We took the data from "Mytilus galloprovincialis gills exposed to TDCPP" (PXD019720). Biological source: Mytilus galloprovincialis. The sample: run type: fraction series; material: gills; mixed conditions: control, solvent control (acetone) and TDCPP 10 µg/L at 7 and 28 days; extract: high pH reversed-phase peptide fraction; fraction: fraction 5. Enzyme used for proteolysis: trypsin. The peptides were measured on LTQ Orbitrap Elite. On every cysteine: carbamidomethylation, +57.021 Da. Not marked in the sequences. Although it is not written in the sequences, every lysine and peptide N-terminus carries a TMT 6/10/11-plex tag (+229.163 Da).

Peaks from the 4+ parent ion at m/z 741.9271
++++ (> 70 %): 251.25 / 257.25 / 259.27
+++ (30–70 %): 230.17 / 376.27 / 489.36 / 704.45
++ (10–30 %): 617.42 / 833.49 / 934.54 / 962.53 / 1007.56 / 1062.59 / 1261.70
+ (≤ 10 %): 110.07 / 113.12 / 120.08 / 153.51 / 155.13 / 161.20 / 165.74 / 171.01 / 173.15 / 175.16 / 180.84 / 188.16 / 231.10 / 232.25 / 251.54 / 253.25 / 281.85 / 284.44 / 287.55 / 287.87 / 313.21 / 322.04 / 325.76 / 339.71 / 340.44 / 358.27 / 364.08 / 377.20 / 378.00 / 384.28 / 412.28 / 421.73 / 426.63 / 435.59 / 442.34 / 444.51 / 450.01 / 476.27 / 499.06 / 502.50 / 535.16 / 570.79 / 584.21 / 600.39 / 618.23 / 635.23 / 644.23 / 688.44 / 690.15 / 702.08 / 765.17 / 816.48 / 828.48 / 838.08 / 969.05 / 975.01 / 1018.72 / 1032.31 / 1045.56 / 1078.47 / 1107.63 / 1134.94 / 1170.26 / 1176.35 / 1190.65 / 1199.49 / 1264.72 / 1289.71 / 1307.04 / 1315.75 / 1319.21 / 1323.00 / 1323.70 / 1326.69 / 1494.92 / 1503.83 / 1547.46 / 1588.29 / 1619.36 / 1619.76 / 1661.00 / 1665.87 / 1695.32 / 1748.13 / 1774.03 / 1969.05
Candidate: MKEDQLKDVQQTESQLK, probability 99%
Elemental formula: C117[13C]16H226N28[15N]4O40S | Calculated monoisotopic mass: 2963.6773 Da | Precursor mass error: +0.7 ppm | Bond coverage: 10 of 16 | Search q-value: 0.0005 | Organism: Mytilus galloprovincialis | Precursor neutral mass: 2963.679 Da
Peak assignments:
whole tag 230.17
y4 704.45
y1 376.27
y2 489.36
b11-17^2+ 1007.56
y6 934.54
y5 833.49
b4 962.53
y3 617.42
y7 1062.59
y9 1289.71
y3-17 600.39
y8 1190.65
y1-18 358.27
y7-17 1045.56